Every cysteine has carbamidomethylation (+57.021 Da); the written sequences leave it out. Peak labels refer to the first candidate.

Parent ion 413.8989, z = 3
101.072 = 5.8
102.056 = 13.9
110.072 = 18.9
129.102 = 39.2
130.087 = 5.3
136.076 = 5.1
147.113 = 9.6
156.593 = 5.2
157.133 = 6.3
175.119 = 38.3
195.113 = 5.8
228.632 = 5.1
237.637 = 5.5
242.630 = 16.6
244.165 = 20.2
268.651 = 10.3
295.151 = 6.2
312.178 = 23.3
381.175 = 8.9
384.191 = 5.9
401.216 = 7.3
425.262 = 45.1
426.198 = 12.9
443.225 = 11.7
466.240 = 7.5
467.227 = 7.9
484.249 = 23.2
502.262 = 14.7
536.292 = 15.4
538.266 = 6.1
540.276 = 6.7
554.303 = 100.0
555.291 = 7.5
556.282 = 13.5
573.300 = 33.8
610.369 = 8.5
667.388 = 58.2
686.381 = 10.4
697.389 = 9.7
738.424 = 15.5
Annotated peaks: 175.119 = y1; 312.178 = y2; 156.593 = y2 2+; 425.262 = y3; 554.303 = y4; 667.388 = y5; 738.424 = y6; 401.216 = b4; 502.262 = b5; 573.300 = b6; 686.381 = b7; 295.151 = y2-NH3; 536.292 = y4-H2O; 268.651 = y4-H2O 2+; 384.191 = b4-NH3; 484.249 = b5-H2O; 242.630 = b5-H2O 2+; 555.291 = b6-H2O; 101.072 = Q immonium; 102.056 = E immonium; 110.072 = H immonium
Assignment: KGSQTAIELHR 99%
Modified residues: none | Share of listed intensity explained: 71% | Backbone bonds with an ion: 7 of 10 | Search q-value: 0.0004 | Source protein: ATP-dependent 6-phosphofructokinase (pfk, O15648) | Taxon: Trypanosoma brucei | Order taken from the database: K1-Q4

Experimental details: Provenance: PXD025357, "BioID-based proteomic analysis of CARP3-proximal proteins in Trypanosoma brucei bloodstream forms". Sample source (organism): Trypanosoma brucei. Recorded for this sample: material: cells; time: bloodstream form. Proteins were cut into peptides with trypsin. Acquired on Q Exactive. Where isotope peaks gave a fragment's charge, it was converted to its singly charged m/z.